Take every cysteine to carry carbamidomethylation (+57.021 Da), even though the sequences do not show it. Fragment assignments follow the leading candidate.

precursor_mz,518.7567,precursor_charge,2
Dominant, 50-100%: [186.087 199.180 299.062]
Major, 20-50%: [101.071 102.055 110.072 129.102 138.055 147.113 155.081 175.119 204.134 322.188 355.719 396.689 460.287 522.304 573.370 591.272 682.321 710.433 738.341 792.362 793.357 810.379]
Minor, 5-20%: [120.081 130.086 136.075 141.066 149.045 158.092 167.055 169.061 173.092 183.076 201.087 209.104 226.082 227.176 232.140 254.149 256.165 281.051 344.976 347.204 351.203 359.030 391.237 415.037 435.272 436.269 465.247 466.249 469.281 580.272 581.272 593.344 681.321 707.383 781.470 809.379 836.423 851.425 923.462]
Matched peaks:
| m/z | ion |
|---|---|
| 102.055 | Imm-E |
| 120.081 | Imm-F |
| 158.092 | a2 |
| 169.061 | b2-NH3 |
| 175.119 | y1 |
| 186.087 | b2 |
| 232.140 | y2 |
| 591.272 | y5 |
| 738.341 | y6 |
| 851.425 | y7 |
Putative IDs: {"ANIFTEEGR": 0.99}
Modifications: none | Formula: C44H69N13O16 | Calculated monoisotopic mass: 1035.4985 Da | Matched intensity: 18% | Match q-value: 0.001 | Protein match: Proteasome alpha-type subunits domain-containing protein (H312_00339, A0A059F5R7) | Residues: 8-16 | Precursor neutral mass: 1035.499 Da

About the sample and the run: Origin (species): Anncaliia algerae. Peptides were generated by digestion with trypsin. Instrument and fragmentation method: Q Exactive HF, HCD.